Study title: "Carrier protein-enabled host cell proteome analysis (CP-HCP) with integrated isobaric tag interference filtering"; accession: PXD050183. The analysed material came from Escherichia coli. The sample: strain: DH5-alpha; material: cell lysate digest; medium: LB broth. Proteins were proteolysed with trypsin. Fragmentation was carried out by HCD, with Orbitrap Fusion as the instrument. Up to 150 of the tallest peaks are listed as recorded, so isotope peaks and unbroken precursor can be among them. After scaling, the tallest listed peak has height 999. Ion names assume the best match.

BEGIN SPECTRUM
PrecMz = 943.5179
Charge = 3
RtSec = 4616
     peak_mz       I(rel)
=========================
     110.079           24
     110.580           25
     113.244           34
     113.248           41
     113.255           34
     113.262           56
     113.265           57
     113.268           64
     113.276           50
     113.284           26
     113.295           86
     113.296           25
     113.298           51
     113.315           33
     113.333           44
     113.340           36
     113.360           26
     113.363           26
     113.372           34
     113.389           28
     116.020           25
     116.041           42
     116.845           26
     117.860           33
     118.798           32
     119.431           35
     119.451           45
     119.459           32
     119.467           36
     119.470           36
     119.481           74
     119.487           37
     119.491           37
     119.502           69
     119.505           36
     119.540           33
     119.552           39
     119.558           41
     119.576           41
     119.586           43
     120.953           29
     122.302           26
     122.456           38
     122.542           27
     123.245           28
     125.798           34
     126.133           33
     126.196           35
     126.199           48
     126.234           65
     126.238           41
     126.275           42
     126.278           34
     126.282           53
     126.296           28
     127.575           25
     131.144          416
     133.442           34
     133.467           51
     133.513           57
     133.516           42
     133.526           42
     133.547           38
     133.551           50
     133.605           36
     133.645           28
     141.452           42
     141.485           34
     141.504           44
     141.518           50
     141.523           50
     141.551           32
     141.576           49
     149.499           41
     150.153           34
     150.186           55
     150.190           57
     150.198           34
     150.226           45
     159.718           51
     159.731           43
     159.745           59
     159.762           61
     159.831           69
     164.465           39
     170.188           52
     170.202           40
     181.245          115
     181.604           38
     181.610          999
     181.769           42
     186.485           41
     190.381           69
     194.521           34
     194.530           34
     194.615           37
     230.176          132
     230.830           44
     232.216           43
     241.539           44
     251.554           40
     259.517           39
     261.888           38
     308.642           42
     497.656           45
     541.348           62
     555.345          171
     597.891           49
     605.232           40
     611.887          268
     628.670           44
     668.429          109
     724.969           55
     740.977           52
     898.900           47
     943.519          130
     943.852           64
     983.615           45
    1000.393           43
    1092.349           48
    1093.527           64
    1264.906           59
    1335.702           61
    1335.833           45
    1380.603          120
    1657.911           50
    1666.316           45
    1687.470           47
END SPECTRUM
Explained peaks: y10+ = 1093.527 | y13+ = 1380.603 | b7++ = 555.345 | b8++ = 611.887 | b9+ = 1335.833 | b9++ = 668.429 | b10++ = 724.969 | precursor+++ = 943.519 | tag reporter = 126.133 | tag reporter = 131.144 | precursor+++ isotope = 943.852
Plausible peptides:
  (+229.16)-APK(+229.16)PGAELLLGDDESINATMTAR, probability 0.60
  other, probability 0.40
Measured neutral mass: 2827.532 Da